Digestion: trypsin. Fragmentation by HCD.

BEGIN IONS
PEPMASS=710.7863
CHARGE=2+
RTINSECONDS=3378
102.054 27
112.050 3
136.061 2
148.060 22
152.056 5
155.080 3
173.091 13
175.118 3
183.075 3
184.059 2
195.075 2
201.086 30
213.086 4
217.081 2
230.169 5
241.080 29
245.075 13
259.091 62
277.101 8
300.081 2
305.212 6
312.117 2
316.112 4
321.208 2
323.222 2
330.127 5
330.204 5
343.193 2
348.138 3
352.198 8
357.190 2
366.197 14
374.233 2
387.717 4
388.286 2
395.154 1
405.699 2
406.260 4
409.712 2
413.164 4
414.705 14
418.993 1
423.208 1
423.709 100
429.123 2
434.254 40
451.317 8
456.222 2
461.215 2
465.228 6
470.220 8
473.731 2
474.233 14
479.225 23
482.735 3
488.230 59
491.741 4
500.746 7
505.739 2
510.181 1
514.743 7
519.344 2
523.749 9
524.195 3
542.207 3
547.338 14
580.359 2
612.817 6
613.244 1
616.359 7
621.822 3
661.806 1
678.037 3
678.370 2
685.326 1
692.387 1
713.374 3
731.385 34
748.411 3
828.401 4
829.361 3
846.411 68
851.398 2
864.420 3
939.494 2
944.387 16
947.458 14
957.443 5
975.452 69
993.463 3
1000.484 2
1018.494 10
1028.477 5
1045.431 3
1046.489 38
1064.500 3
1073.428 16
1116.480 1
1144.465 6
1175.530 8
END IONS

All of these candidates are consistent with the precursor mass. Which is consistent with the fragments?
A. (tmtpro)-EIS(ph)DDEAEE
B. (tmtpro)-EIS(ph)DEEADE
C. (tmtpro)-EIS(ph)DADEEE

(tmtpro)-EIS(ph)DDEAEE, choice A. Compare the matched b and y ions: 9 for A, 4 for B and 6 for C.

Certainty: 99%
Fragment matches: {"immonium E": 102.054, "y1": 148.060, "int(EA-CO)": 173.091, "int(EA-H2O)": 183.075, "int(EA)": 201.086, "int(DE-CO)": 217.081, "int(DE)": 245.075, "y2-H2O": 259.091, "y2": 277.101, "intact tag": 305.212, "int(DEA)": 316.112, "y3-H2O": 330.127, "y3": 348.138, "a1": 406.260, "b1": 434.254, "a2": 519.344, "b2": 547.338, "b3-H3PO4": 616.359, "b4-H3PO4": 731.385, "b4": 829.361, "b5-H3PO4": 846.411, "b5": 944.387, "b6-H3PO4": 975.452, "a6": 1045.431, "b7-H3PO4": 1046.489, "b6": 1073.428, "b7": 1144.465, "b8-H3PO4": 1175.530}